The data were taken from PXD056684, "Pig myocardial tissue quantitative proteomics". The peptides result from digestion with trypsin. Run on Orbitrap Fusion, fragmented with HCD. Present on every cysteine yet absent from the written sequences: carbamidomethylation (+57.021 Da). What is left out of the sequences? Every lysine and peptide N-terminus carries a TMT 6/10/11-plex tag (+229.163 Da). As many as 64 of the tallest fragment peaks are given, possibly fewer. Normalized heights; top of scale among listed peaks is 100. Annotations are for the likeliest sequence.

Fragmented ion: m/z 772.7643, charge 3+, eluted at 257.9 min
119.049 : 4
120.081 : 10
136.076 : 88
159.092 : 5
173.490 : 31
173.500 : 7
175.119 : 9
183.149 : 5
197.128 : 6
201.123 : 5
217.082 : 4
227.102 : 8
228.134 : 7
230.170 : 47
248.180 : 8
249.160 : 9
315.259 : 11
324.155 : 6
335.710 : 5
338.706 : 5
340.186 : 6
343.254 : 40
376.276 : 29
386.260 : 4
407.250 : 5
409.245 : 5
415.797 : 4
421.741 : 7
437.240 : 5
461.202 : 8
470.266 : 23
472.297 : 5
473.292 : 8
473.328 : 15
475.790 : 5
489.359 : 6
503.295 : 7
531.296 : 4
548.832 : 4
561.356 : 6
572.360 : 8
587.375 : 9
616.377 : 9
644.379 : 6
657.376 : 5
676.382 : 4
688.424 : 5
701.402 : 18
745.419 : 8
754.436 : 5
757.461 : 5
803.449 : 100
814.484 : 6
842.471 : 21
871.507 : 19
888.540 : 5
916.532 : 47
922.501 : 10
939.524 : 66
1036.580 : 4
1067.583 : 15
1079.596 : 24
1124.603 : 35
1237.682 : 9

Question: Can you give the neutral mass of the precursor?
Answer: (m/z − 1.00728) × 3 = 2315.271 Da.

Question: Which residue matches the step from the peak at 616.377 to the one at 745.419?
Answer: With a residue mass of 129.043, glutamate (E) matches the gap of 129.042.

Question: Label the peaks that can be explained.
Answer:
m/z 175.119: y1
m/z 503.295: y4
m/z 616.377: y5
m/z 745.419: y6
m/z 842.471: y7
m/z 421.741: y7²⁺
m/z 939.524: y8
m/z 470.266: y8²⁺
m/z 1067.583: y10
m/z 1124.603: y11
m/z 1237.682: y12
m/z 343.254: b1
m/z 587.375: b3
m/z 688.424: b4
m/z 803.449: b5
m/z 916.532: b6
m/z 1079.596: b7
m/z 922.501: y8-NH3
m/z 315.259: a1
m/z 888.540: a6
m/z 217.082: TD internal
m/z 227.102: PE internal
m/z 228.134: IGG internal
m/z 324.155: PPE internal
m/z 340.186: PEI internal
m/z 437.240: PPEI internal
m/z 461.202: PFTD internal
m/z 120.081: imm. F
m/z 136.076: imm. Y
m/z 230.170: whole tag

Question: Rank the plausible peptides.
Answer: IPFTDIYIGGAPPEILQSR - high
Another precursor seems to contribute: ATAVELGYLTAEQFDEWVKPK [z=4] - y1 376.276, b3 473.292, y2 473.328, b4 572.360, b5 701.402, b6 814.484, b7 871.507